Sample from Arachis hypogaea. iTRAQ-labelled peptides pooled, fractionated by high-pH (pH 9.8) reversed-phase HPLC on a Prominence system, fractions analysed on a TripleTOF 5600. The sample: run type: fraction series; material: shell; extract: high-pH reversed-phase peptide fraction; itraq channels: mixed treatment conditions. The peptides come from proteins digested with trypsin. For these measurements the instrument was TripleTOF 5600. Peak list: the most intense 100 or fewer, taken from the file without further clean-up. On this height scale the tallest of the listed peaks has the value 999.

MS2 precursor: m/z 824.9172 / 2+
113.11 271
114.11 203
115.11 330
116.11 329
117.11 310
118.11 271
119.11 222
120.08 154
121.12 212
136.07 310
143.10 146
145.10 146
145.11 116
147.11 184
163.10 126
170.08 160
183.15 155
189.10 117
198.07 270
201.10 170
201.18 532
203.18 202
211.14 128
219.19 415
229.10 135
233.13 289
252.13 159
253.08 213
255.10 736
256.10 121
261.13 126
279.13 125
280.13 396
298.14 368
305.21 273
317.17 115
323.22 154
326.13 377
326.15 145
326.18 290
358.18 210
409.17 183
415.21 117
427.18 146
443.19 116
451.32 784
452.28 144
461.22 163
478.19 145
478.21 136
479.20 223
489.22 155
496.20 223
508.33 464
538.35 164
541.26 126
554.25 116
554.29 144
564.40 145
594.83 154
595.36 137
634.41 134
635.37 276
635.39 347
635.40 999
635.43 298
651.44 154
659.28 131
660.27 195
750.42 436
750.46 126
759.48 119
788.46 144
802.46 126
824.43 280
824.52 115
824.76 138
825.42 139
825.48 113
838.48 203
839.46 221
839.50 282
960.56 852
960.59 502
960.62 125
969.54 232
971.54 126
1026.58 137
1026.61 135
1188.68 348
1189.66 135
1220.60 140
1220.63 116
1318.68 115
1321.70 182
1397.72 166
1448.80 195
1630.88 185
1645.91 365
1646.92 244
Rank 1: [+42.0106]-GTPYPMPIDPSK[+304.2054]
ID confidence: 99%
PTMs: acetylation on the N-terminus and an iTRAQ 8-plex tag on K12; Chemical formula: C68[13C]7H117N16[15N]O22S; Theoretical neutral mass: 1647.8485 Da; Share of listed intensity explained: 33%; Bond coverage: 8 of 11; Observed mass: 1647.820 Da; Order not fixed by the main ion series: G1-T2, P5-M6, P7-I8
Peak annotations: 113.11 reporter, 114.11 reporter, 115.11 reporter, 116.11 reporter, 117.11 reporter, 118.11 reporter, 119.11 reporter, 121.12 reporter, 136.07 imm Y, 280.13 b3-H2O, 298.14 b3, 305.21 cleaved tag, 443.19 b4-H2O, 451.32 y1, 538.35 y2, 594.83 y8^2, 635.40 y3, 750.42 y4, 960.56 y6, 1188.68 y8, 1448.80 y10